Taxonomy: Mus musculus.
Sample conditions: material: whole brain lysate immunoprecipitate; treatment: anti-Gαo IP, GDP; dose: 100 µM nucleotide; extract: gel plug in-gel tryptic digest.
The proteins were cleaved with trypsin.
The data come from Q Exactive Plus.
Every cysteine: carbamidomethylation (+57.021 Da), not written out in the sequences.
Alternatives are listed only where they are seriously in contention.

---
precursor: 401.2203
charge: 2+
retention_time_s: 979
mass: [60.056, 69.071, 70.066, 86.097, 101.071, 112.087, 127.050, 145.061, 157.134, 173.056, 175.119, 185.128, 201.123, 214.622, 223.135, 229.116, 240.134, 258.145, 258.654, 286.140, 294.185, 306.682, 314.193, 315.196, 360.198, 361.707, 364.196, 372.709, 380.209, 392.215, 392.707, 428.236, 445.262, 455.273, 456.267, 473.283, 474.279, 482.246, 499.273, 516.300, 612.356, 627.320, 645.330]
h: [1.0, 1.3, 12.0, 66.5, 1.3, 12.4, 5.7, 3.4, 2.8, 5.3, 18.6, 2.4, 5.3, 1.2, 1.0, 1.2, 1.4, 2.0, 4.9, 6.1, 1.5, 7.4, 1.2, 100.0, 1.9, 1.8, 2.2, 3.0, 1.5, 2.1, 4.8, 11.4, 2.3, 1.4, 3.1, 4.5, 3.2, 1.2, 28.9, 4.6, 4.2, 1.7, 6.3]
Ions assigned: imm. L/I (86.097), imm. R-NH3 (112.087), a2 (145.061), internal IA-CO (157.134), b2 (173.056), y1 (175.119), internal IA (185.128), internal DI-CO (201.123), internal DI (229.116), a3 (258.145), y4++ (258.654), b3 (286.140), y5-NH3++ (306.682), y2-NH3 (314.193), y5++ (315.196), y6-NH3++ (364.196), y6++ (372.709), prec-H2O++ (392.215), prec-NH3++ (392.707), y3-NH3 (428.236), y3 (445.262), internal IANR (455.273), y4-NH3 (499.273), y4 (516.300), y5-NH3 (612.356), b6 (627.320)
Rank 1: GDIANRR 99%
Modifications: none | Monoisotopic mass: 800.4253 Da | Mass error: +0.9 ppm | Explained intensity: 86% | Species: Mus musculus